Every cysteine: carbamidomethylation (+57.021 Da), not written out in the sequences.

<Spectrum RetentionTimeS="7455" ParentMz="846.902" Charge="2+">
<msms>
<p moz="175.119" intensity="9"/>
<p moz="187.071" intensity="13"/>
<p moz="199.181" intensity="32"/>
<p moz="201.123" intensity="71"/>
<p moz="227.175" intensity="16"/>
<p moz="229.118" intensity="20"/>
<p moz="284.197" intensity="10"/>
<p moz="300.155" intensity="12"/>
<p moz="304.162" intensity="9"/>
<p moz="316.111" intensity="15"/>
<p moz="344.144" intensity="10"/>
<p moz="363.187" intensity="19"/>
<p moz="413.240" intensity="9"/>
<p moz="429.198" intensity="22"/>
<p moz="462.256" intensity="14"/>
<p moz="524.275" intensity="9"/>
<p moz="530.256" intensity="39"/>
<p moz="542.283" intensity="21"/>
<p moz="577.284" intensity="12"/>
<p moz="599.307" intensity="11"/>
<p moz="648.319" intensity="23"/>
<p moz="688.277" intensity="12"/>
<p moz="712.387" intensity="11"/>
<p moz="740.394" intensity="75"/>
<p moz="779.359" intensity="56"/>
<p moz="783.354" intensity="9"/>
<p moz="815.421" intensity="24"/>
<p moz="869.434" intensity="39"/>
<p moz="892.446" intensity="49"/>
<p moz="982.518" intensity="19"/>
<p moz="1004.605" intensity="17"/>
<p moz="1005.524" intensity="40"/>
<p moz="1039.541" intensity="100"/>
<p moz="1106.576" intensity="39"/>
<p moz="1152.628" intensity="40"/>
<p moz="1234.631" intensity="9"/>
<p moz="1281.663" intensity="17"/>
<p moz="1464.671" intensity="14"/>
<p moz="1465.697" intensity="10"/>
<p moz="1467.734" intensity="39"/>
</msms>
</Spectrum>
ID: DIDDQTLIMADVSEK [0.99]
Monoisotopic mass: 1691.7924 Da; Explained intensity: 39%; Cleavages seen: 11 of 14; From protein: Periplasmic serine protease (aq_814, O66996); Position in protein: 178-192; Species: Aquifex aeolicus; Neutral mass: 1691.789 Da; Residues whose order the peaks leave open: D1-I2, S13-K15
Interpreted peaks: [(201.123, "a2"), (229.118, "b2"), (344.144, "b3"), (363.187, "y3"), (462.256, "y4"), (577.284, "y5"), (648.319, "y6"), (688.277, "b6"), (779.359, "y7"), (783.354, "b7-H2O"), (892.446, "y8"), (1005.524, "y9"), (1106.576, "y10"), (1234.631, "y11"), (1464.671, "y13")]
Further peaks fit a co-eluting peptide: IIGEEIGLEPIPEER (2+, m/z 847.45): y1 175.119, b2 227.175, b3 284.197, y2 304.162, b4 413.240, y4 530.256, b5 542.283, b7 712.387, y6 740.394, y7 869.434, y8 982.518, y9 1039.541, y10 1152.628, y11 1281.663, y13 1467.734

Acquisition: Sample organism: Aquifex aeolicus. Digest: trypsin. The instrument in this experiment was Q Exactive; ions were fragmented by HCD.